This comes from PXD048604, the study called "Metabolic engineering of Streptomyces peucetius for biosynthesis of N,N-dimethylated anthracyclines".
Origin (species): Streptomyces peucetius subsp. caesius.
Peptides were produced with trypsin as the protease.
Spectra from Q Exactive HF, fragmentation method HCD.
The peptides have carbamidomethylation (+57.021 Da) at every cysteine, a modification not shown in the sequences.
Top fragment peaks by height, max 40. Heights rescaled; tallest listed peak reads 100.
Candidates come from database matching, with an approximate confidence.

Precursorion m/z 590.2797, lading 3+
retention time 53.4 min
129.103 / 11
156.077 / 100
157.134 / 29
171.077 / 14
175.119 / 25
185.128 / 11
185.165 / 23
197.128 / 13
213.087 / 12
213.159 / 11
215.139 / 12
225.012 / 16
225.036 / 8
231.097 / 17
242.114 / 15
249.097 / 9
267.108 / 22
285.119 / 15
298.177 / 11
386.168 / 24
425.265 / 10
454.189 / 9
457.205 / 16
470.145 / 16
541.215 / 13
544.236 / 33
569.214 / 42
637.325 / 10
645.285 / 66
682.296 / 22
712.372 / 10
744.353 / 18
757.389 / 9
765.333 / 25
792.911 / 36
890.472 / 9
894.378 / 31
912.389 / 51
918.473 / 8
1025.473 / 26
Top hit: DCHGVLTELVTSATEH
Match confidence: secure
Alternatives: none
Modifications: only the fixed ones | Molecular formula: C73H117N21O28S | Calculated monoisotopic mass: 1767.8098 Da | Precursor mass error: +4.2 ppm | Cleavages seen: 11 of 15 | Protein's organism: Streptomyces peucetius | Observed mass: 1767.817 Da
Peak labels: {"156.077": "y1", "645.285": "y6", "912.389": "b8", "569.214": "b5", "544.236": "y5", "894.378": "b8-H2O", "1025.473": "b9", "765.333": "b7-H2O", "386.168": "y3", "185.165": "internal VL-CO", "267.108": "y2-H2O", "682.296": "b6", "744.353": "y7", "231.097": "internal TE", "470.145": "b4", "457.205": "y4", "285.119": "y2", "197.128": "internal LT-H2O", "215.139": "internal LT", "213.087": "internal TE-H2O", "213.159": "internal VL", "454.189": "internal CHGV"}